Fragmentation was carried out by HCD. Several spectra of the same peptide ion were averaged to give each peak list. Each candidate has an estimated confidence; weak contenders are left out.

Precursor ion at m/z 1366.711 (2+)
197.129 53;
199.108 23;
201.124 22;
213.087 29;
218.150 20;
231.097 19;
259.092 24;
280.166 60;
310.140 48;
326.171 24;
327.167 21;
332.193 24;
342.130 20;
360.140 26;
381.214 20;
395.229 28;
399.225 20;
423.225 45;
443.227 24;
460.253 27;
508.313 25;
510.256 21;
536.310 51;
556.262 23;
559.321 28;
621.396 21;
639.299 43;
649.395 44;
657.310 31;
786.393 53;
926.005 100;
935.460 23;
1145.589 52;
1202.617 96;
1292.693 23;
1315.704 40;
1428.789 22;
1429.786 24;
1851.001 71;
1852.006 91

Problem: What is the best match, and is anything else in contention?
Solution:
1. EETPVTPQPPDILLGPLFNDVQNAK - 99%

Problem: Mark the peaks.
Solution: int(PV) (197.129) | int(TP) (199.108) | y2-NH3+ (201.124) | int(PD) (213.087) | y2+ (218.150) | a2+ (231.097) | b2+ (259.092) | int(PPD) (310.140) | int(PDI) (326.171) | int(TPQ) (327.167) | y3+ (332.193) | b3-H2O+ (342.130) | b3+ (360.140) | int(PVTP) (395.229) | int(TPVT) (399.225) | int(PPDI) (423.225) | y4-NH3+ (443.227) | y4+ (460.253) | int(PPDIL) (536.310) | b5+ (556.262) | y5+ (559.321) | b6-H2O+ (639.299) | int(PPDILL) (649.395) | b6+ (657.310) | y17++ (926.005) | y8+ (935.460) | y10+ (1145.589) | y11+ (1202.617) | y12+ (1315.704) | y13+ (1428.789) | y13+ iso1 (1429.786) | y17+ (1851.001) | y17+ iso1 (1852.006)

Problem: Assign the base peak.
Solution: The ion y17++ accounts for m/z 926.005: the last 17 residues (PPDILLGPLFNDVQNAK), charge 2+.

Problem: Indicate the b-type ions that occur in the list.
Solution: b2, b3, b5 and b6.